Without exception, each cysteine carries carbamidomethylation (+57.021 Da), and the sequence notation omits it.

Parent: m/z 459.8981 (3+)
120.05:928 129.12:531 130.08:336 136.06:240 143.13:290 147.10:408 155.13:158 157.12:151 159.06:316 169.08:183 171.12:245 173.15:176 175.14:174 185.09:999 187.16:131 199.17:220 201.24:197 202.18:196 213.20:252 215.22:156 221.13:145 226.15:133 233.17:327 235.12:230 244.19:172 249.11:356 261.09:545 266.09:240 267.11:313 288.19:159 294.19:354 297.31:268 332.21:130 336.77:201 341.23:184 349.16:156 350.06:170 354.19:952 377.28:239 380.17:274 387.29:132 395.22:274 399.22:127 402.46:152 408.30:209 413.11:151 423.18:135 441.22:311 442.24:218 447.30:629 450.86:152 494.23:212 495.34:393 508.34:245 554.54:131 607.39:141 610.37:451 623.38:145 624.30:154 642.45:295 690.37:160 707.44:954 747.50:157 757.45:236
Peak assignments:
| m/z | ion |
|---|---|
| 120.05 | imm F |
| 129.12 | y1-H2O |
| 147.10 | y1 |
| 215.22 | a2 |
| 294.19 | y2 |
| 380.17 | b3 |
| 408.30 | y3 |
| 495.34 | y4 |
| 508.34 | b4 |
| 642.45 | y5 |
| 757.45 | y6 |
First choice: IEHQIDFSNFK (near certain)
Matched intensity: 22%
Bonds covered: 8 of 10
From protein: Methionine--tRNA ligase (metG, P57210)
Neutral mass: 1376.672 Da
Order not shown by the fragments: I1-H3

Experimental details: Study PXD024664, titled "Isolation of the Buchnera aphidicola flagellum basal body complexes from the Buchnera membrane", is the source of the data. Organism of origin: Buchnera aphidicola str. APS (Acyrthosiphon pisum). The protein sample was treated with trypsin for digestion. Run on Orbitrap Fusion. MS2 resolution: low (0.5 m/z tolerance).